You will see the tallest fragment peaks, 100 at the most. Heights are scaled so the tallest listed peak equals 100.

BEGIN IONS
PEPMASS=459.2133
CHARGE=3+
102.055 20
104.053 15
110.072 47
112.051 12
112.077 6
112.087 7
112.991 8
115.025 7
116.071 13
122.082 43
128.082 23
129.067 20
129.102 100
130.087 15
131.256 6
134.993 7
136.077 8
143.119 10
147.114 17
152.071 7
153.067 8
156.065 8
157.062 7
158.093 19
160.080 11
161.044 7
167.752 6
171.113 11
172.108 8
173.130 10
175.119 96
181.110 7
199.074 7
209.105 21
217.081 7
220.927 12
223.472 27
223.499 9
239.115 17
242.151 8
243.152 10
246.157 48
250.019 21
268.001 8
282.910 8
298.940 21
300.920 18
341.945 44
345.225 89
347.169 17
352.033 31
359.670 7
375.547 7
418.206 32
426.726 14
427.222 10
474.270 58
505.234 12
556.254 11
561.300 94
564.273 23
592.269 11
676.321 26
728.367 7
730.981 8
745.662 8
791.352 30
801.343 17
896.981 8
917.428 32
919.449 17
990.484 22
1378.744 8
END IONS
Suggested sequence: M(ox)THAKDDSEVAR 0.99
Monoisotopic mass: 1374.6198 Da
Mass error: -1.2 ppm
Matched intensity: 41%
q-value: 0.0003
Species: Saccharomyces cerevisiae
Order not shown by the fragments: M1-T2
Assigned peaks: 175.119 is y1, 246.157 is y2, 345.225 is y3, 474.270 is y4, 561.300 is y5, 676.321 is y6, 791.352 is y7, 919.449 is y8, 990.484 is y9, 564.273 is y10++, 158.093 is y1-NH3, 102.055 is imm. E, 104.053 is imm. M, 110.072 is imm. H, 112.087 is imm. R-NH3

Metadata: Species listed for the study: Chlamydomonas reinhardtii and Saccharomyces cerevisiae. Recorded for this sample: material: cell lysate; medium: full medium with 2% glucose; extract: GFP-Trap co-immunoprecipitation, on-bead tryptic digest. Digestion of the proteins employed trypsin. MS instrument: Q Exactive HF. Fragment m/z values are singly charged equivalents where a charge could be assigned, and as recorded otherwise.